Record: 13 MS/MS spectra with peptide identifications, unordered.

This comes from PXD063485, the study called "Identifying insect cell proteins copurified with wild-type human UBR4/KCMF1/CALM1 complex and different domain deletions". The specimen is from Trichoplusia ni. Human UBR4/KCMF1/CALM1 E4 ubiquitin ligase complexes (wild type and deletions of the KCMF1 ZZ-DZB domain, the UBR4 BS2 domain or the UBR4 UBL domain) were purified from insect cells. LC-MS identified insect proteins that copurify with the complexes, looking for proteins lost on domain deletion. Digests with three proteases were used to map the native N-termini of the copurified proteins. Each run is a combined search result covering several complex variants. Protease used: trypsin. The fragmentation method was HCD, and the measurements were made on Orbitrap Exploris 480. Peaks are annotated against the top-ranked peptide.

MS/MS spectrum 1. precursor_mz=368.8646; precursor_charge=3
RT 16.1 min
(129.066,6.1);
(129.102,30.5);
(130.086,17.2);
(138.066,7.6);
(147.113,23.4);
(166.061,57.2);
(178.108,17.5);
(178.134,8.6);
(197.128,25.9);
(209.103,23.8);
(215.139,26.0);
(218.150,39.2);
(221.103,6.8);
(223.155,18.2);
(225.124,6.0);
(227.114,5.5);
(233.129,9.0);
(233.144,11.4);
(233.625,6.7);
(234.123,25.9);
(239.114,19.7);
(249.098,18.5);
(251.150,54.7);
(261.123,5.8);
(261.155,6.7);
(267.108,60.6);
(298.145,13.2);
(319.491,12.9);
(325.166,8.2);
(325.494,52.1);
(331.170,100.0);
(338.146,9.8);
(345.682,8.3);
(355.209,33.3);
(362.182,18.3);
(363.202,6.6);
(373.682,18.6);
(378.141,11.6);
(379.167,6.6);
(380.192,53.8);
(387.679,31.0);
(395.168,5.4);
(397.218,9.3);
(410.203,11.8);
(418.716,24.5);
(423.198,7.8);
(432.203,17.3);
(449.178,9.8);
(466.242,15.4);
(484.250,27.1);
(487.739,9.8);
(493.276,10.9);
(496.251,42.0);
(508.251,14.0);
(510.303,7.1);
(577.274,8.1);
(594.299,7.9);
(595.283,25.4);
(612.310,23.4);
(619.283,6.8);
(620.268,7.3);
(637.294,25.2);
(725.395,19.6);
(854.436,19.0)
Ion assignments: 331.170: y8³⁺ | 267.108: internal-HE | 251.150: b2 | 380.192: b3 | 496.251: y8²⁺ | 218.150: y2 | 355.209: y3 | 129.102: y1-H2O | 484.250: y4 | 595.283: y5-NH3 | 418.716: y7-H2O²⁺ | 209.103: internal-HA | 612.310: y5 | 147.113: y1 | 239.114: internal-HE-CO | 725.395: y6 | 854.436: y7 | 249.098: internal-HE-H2O | 362.182: b3-H2O | 223.155: a2 | 178.108: y3²⁺ | 130.086: y1-NH3 | 466.242: y4-H2O | 508.251: internal-HELQ | 298.145: y5-NH3²⁺ | 493.276: b4 | 338.146: internal-EHA | 487.739: y8-NH3²⁺ | 594.299: y5-H2O | 233.625: y4-H2O²⁺ | 363.202: y6²⁺ | 395.168: internal-QEH
Proposed sequence: IHELQEHAK, 99%

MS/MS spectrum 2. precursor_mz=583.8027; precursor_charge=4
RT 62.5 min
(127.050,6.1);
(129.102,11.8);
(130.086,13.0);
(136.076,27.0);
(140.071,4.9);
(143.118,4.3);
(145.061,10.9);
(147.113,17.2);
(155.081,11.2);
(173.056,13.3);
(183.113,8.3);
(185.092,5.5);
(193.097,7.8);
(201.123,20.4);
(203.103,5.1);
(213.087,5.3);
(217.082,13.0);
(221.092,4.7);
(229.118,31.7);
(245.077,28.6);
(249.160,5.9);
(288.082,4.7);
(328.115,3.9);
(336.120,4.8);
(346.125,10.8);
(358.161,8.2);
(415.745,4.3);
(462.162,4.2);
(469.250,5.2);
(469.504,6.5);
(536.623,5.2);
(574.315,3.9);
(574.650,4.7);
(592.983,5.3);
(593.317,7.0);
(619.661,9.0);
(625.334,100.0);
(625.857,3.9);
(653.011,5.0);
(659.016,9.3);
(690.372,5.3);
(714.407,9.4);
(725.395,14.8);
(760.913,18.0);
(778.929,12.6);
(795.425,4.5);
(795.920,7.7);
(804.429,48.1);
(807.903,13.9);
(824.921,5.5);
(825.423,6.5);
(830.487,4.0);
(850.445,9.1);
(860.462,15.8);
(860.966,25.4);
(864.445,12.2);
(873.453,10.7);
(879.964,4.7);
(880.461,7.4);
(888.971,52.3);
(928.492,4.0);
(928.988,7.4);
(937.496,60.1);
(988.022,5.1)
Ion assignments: 625.334: y17³⁺ | 937.496: y17²⁺ | 888.971: y16²⁺ | 229.118: b2 | 245.077: internal-DE | 136.076: imm Y | 860.966: y15²⁺ 13C | 201.123: a2 | 147.113: y1 | 860.462: y15²⁺ | 217.082: internal-DE-CO | 130.086: y1-NH3 | 778.929: y14²⁺ | 129.102: y1-H2O | 155.081: internal-PG | 346.125: internal-DET | 714.407: y13²⁺ | 659.016: y18³⁺ | 358.161: b3 | 193.097: internal-GY-CO | 880.461: y16-NH3²⁺ | 928.988: y17-NH3²⁺ | 593.317: y16³⁺ 13C | 592.983: y16³⁺ | 988.022: y18²⁺ | 879.964: y16-H2O²⁺ | 221.092: internal-GY | 415.745: y8²⁺ | 928.492: y9-NH3 | 830.487: y8 | 328.115: internal-DET-H2O
Proposed sequence: IDETPGYENVIRDSQRGAAIK, 90%

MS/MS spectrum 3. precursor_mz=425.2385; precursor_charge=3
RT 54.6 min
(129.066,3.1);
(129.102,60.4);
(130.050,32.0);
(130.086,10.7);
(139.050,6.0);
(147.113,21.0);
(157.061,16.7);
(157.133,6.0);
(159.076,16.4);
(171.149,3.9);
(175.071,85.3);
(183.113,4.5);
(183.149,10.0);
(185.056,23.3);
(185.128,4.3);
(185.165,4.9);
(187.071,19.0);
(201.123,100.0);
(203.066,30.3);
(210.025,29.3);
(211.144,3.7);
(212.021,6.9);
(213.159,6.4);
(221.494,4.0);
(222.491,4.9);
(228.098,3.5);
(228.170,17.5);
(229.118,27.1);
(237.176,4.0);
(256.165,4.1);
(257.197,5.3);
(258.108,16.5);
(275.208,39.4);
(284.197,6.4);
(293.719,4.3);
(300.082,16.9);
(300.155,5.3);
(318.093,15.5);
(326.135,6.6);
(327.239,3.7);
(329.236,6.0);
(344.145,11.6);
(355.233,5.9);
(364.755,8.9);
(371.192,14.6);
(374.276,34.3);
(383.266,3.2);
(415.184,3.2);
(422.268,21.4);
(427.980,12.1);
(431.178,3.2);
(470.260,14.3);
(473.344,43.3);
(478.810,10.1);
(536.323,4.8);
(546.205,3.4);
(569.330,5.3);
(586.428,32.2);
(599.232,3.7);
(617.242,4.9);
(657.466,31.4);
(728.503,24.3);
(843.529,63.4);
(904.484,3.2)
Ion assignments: 201.123: internal-DI-CO | 175.071: a2 | 843.529: y8 | 129.102: y1-H2O | 473.344: y4 | 275.208: y2 | 374.276: y3 | 586.428: y5 | 657.466: y6 | 203.066: b2 | 229.118: internal-DI | 728.503: y7 | 185.056: b2-H2O | 422.268: y8²⁺ | 147.113: y1 | 187.071: internal-DA | 228.170: internal-VK | 300.082: b3-H2O | 258.108: internal-DAA | 159.076: internal-DA-CO | 318.093: b3 | 371.192: internal-IDAA | 344.145: internal-DID | 130.086: y1-NH3 | 478.810: y9²⁺ | 364.755: y7²⁺ | 213.159: internal-LV | 284.197: internal-ALV | 157.133: internal-AL-CO | 329.236: y6²⁺ | 355.233: internal-AALV | 300.155: internal-IDA | 257.197: y2-H2O | 617.242: b6 | 185.165: internal-LV-CO | 536.323: y10²⁺ | 293.719: y5²⁺ | 185.128: internal-AL | 256.165: internal-AAL | 237.176: y4²⁺ | 327.239: internal-VVK | 599.232: b6-H2O | 546.205: b5 | 383.266: internal-ALVV | 415.184: internal-DIDA | 431.178: b4
Proposed sequence: DSDIDAALVVKK, 99%

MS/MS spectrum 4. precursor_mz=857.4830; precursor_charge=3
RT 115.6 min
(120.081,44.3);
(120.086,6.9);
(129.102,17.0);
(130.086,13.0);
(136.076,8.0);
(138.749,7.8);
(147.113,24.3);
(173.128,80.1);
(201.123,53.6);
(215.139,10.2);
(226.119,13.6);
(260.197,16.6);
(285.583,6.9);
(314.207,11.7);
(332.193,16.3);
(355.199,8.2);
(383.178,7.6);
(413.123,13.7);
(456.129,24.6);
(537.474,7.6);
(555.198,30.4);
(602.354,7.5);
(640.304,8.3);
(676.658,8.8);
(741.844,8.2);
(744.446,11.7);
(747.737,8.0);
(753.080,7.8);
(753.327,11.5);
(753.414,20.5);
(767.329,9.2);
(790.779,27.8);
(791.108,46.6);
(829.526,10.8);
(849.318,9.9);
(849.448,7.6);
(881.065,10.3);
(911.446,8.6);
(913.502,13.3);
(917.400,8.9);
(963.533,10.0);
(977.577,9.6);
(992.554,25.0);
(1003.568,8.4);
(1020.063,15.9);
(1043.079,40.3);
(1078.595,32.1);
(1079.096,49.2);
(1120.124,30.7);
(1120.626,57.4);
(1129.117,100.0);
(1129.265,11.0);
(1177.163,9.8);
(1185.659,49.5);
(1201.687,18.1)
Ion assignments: 1129.117: y22²⁺ | 173.128: a2 | 1120.626: b22²⁺ 13C | 201.123: b2 | 1185.659: y23²⁺ | 1079.096: y21²⁺ 13C | 791.108: y23³⁺ 13C | 1043.079: y20²⁺ | 1078.595: y21²⁺ | 1120.124: b22²⁺ | 790.779: y23³⁺ | 992.554: y19²⁺ | 147.113: y1 | 753.414: y22³⁺ 13C | 129.102: y1-H2O | 332.193: y3 | 130.086: y1-NH3 | 314.207: b3 | 215.139: internal-IT | 753.080: y22³⁺
Proposed sequence: SIITATSALVRAASAAQRELIDQGK, 90%

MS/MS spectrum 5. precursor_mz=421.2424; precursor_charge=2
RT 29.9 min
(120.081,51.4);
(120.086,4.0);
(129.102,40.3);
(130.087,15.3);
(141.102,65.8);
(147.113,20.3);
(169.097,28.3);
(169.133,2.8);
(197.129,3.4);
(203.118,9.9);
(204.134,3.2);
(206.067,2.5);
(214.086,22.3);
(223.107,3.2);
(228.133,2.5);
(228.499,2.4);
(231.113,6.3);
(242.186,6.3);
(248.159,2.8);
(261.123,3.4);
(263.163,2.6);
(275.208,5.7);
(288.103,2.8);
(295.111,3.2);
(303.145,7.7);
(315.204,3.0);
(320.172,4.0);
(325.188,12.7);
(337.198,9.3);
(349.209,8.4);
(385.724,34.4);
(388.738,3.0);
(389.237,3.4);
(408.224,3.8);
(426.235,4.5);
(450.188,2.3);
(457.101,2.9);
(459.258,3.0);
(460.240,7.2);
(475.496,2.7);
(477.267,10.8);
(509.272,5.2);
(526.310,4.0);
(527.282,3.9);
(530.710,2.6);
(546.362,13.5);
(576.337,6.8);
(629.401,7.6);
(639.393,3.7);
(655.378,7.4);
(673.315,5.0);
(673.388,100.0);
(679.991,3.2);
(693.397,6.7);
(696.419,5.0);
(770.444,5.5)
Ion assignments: 673.388: y6 | 141.102: a2 | 129.102: y1-H2O | 385.724: y7²⁺ | 169.097: b2 | 147.113: y1 | 130.087: y1-NH3 | 325.188: internal-PVQ | 477.267: y4 | 337.198: y6²⁺ | 349.209: y3 | 655.378: y6-H2O | 460.240: y4-NH3 | 576.337: y5 | 770.444: y7 | 426.235: internal-PVQT | 527.282: internal-PVQTT | 197.129: internal-PV | 459.258: y4-H2O | 169.133: internal-PV-CO | 248.159: y2 | 228.133: internal-VQ
Proposed sequence: APPVQTTK, 99%

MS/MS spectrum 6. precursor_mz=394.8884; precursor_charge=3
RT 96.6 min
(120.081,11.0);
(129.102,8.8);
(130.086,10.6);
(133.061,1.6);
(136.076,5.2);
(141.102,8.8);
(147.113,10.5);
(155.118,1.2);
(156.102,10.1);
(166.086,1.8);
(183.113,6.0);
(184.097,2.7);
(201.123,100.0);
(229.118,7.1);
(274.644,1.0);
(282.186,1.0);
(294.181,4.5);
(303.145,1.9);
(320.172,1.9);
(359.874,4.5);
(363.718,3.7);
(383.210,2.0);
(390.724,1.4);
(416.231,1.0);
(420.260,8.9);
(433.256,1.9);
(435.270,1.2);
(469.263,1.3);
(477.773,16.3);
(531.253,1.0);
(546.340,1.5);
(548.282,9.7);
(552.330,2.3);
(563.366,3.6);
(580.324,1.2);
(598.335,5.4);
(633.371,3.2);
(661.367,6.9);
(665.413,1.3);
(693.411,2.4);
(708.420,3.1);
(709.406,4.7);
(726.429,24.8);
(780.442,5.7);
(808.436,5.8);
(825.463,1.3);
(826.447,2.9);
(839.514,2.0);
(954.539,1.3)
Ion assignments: 201.123: a2 | 726.429: y5 | 477.773: y7²⁺ | 120.081: imm F | 130.086: y1-NH3 | 147.113: y1 | 548.282: internal-DLYR | 420.260: y6²⁺ | 129.102: y1-H2O | 229.118: b2 | 136.076: imm Y | 709.406: y5-NH3 | 294.181: y2 | 363.718: y5²⁺ | 563.366: y4 | 839.514: y6 | 433.256: internal-LYR | 320.172: internal-YR | 546.340: y4-NH3 | 954.539: y7 | 469.263: y7-NH3²⁺ | 580.324: internal-YRLF | 282.186: y4²⁺
Proposed sequence: DIDLYRLFK, 99%

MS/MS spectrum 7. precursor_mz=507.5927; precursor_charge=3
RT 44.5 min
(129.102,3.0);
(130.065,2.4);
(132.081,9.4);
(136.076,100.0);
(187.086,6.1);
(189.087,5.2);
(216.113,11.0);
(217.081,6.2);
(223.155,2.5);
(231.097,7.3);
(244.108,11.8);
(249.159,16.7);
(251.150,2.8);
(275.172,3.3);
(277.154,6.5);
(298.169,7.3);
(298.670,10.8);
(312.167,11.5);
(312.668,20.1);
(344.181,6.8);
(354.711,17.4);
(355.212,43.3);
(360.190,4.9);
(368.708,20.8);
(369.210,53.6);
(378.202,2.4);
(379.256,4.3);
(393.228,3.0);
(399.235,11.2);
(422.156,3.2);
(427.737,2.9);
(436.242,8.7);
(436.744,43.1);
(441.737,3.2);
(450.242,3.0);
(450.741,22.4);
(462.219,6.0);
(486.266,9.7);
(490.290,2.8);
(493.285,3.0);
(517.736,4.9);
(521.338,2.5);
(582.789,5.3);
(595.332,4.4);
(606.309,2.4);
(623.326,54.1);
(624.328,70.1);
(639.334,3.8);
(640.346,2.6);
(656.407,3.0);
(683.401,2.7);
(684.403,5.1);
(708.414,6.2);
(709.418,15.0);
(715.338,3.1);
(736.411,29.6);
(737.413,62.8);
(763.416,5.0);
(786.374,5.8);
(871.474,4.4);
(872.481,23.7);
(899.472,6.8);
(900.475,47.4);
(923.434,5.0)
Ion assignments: 244.108: b2 | 216.113: a2 | 462.219: y9²⁺ | 786.374: y8 | 582.789: y11²⁺ | 923.434: y9 | 517.736: y10-NH3²⁺ | 639.334: y12²⁺ | 275.172: y3 | 715.338: y7 | 129.102: y1-H2O
Proposed sequence: GWILQHATSHDAGK, 90%

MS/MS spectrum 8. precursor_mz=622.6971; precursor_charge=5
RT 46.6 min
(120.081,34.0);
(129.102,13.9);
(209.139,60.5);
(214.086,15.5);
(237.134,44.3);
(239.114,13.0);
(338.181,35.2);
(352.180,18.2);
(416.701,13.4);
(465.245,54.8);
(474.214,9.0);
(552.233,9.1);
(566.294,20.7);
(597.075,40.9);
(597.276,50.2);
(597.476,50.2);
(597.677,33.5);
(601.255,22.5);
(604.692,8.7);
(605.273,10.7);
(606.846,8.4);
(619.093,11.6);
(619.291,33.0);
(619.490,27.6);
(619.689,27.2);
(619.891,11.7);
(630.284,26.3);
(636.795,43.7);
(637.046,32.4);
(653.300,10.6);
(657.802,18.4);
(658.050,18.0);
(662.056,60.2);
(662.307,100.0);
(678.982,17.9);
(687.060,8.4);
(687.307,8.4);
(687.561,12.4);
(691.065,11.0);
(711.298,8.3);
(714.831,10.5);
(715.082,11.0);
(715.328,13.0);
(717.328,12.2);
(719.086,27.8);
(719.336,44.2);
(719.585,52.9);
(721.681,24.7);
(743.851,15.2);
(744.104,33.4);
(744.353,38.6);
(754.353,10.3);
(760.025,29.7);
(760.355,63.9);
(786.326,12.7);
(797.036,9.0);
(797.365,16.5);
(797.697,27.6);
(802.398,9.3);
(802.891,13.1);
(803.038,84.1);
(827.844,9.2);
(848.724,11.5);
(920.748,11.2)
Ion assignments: 803.038: y19³⁺ | 760.355: y18³⁺ 13C | 209.139: a2 | 465.245: b4 | 237.134: b2 | 120.081: imm F | 619.291: precursor-NH3⁵⁺ | 760.025: y18³⁺ | 619.490: precursor-NH3⁵⁺ 13C | 619.689: precursor-NH3⁵⁺ 13C2 | 721.681: y17³⁺ | 566.294: b5 | 352.180: b6²⁺ | 129.102: y1-H2O | 416.701: b7²⁺ | 619.891: precursor-NH3⁵⁺ 13C3 | 619.093: precursor-H2O⁵⁺ | 848.724: y20³⁺ | 920.748: y22³⁺ | 802.398: y12²⁺ | 474.214: b8²⁺
Proposed sequence: HVLDTHEDGQSRMPLC(+57.02)C(+57.02)VHC(+57.02)RARFK, 90%

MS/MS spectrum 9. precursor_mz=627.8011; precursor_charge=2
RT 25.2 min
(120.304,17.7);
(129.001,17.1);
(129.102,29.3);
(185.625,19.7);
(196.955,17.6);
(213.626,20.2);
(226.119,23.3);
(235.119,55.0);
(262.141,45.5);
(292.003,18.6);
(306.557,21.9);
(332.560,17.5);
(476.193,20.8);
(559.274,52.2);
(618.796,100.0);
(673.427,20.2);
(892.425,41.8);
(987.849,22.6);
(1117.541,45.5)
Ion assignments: 618.796: precursor-H2O²⁺ | 235.119: b2 | 559.274: y10²⁺ | 1117.541: y10 | 262.141: y2 | 892.425: y8 | 129.102: y1-H2O | 226.119: internal-PQ
Proposed sequence: HPQSSVDEIDK, 90%

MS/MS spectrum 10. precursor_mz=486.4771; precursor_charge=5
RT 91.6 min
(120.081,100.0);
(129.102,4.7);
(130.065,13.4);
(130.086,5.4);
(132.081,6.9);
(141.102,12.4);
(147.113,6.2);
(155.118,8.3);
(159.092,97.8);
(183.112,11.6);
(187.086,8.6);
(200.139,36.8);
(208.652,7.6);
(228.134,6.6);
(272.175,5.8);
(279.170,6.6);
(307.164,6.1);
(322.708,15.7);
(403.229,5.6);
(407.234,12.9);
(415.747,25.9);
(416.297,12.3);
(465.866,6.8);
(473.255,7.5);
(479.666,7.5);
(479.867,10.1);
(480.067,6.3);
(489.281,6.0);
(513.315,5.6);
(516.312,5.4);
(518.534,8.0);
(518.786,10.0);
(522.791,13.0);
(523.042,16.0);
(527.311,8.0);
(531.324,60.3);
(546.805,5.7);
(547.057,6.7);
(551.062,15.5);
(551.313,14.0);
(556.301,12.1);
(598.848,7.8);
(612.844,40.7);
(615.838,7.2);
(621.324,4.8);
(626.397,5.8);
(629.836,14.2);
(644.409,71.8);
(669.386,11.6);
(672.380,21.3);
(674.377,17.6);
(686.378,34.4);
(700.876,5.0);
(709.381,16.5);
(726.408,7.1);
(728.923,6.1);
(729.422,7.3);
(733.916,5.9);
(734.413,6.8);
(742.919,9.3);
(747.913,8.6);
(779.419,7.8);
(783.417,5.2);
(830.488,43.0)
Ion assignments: 120.081: imm F | 159.092: imm W | 644.409: y5 | 531.324: y4 | 830.488: y6 | 200.139: a2 | 415.747: y6²⁺ | 322.708: y5²⁺ | 407.234: y6-NH3²⁺ | 416.297: y3 | 208.652: y3²⁺ | 726.408: b13²⁺ | 734.413: y18³⁺ | 228.134: b2 | 147.113: y1 | 489.281: y7²⁺ | 626.397: y5-H2O | 513.315: y4-H2O | 130.086: y1-NH3 | 129.102: y1-H2O
Proposed sequence: NLLQRTGRIVENGFWIDRIK, 90%

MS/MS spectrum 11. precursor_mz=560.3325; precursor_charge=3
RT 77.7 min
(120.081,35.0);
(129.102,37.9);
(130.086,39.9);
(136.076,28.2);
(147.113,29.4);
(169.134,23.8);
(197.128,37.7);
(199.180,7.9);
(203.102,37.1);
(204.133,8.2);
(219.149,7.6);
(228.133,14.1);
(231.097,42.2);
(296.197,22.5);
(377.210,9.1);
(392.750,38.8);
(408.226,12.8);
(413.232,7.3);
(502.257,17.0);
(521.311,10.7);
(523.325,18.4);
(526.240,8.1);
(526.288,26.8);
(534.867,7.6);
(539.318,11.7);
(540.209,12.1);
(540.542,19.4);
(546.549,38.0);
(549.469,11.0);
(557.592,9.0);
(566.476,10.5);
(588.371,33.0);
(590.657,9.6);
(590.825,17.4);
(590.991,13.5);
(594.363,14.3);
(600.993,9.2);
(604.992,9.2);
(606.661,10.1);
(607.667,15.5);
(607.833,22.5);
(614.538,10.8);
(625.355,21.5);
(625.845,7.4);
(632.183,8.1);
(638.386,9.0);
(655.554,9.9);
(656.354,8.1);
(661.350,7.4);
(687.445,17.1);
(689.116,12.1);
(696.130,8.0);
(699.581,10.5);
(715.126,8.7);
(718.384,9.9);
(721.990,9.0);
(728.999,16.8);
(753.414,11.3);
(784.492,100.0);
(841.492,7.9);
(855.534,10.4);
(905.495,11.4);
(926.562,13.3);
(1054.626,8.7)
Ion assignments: 784.492: y8 | 231.097: b2 | 130.086: y1-NH3 | 392.750: y8²⁺ | 129.102: y1-H2O | 203.102: a2 | 588.371: y6 | 147.113: y1 | 526.288: b5 | 296.197: internal-PVV | 625.355: b6 | 523.325: internal-PVVVQ | 687.445: y7 | 594.363: internal-PVVVQA | 228.133: internal-VAG | 926.562: y10 | 539.318: internal-PVAGTI | 753.414: b7 | 855.534: y9 | 1054.626: y11
Proposed sequence: TEPVVVQAAPVAGTIVK, 90%

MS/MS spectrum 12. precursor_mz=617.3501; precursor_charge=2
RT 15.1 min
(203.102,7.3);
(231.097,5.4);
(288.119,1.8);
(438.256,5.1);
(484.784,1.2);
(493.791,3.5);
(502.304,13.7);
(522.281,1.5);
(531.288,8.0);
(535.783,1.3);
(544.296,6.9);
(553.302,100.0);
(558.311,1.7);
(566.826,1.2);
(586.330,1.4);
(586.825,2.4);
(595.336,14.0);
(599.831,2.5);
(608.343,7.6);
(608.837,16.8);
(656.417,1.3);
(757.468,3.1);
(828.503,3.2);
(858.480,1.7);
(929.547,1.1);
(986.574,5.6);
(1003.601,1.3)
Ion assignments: 608.837: precursor-NH3²⁺ | 502.304: y9²⁺ | 608.343: precursor-H2O²⁺ | 203.102: a2 | 544.296: b10²⁺ | 986.574: y9-NH3 | 231.097: b2 | 493.791: y9-NH3²⁺ | 828.503: y7-NH3 | 757.468: y6-NH3 | 288.119: b3 | 558.311: y10-NH3²⁺ | 656.417: y5-NH3 | 535.783: b10-NH3²⁺ | 1003.601: y9 | 566.826: y10²⁺ | 929.547: y8-NH3
Proposed sequence: TEGTATIRTRK, 90%

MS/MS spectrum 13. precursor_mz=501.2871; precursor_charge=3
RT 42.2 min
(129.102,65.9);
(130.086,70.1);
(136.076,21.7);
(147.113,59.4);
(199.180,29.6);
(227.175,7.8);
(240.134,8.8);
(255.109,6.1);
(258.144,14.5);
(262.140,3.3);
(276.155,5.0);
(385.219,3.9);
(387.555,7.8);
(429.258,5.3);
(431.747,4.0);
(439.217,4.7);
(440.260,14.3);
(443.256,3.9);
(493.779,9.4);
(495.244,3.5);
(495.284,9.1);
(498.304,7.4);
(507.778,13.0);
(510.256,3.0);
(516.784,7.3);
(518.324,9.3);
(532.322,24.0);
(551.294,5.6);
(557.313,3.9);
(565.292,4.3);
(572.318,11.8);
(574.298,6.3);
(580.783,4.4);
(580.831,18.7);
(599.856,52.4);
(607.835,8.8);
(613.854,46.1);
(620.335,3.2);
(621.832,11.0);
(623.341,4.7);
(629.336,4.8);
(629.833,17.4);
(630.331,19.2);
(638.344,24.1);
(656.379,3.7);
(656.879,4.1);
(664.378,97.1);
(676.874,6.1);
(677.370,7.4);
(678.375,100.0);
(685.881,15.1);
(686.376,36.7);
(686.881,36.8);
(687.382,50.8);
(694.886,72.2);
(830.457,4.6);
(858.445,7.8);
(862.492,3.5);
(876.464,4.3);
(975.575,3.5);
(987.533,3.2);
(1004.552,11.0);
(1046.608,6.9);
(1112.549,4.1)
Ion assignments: 678.375: b12²⁺ | 694.886: y12²⁺ | 130.086: y1-NH3 | 129.102: y1-H2O | 147.113: y1 | 687.382: y12-NH3²⁺ 13C2 | 613.854: b11²⁺ | 686.881: y12-NH3²⁺ 13C | 686.376: y12-NH3²⁺ | 199.180: a2 | 638.344: y11²⁺ | 532.322: b10²⁺ | 136.076: imm Y | 630.331: y11-NH3²⁺ 13C | 580.831: y10²⁺ | 629.833: y11-NH3²⁺ | 685.881: y12-H2O²⁺ | 258.144: y2-H2O | 440.260: b8²⁺ | 572.318: y10-NH3²⁺ | 1004.552: y9 | 493.779: y9-H2O²⁺ | 495.284: precursor-H2O³⁺ | 387.555: y10³⁺ | 227.175: b2 | 498.304: b4 | 1046.608: b10-NH3 | 276.155: y2 | 629.336: y11-H2O²⁺ | 623.341: y5 | 439.217: y3 | 431.747: b8-NH3²⁺ | 385.219: internal-LDR | 975.575: b9-NH3 | 862.492: b8-NH3 | 987.533: y9-NH3 | 510.256: y4
Proposed sequence: ILDRPAGRLAYEK, 99%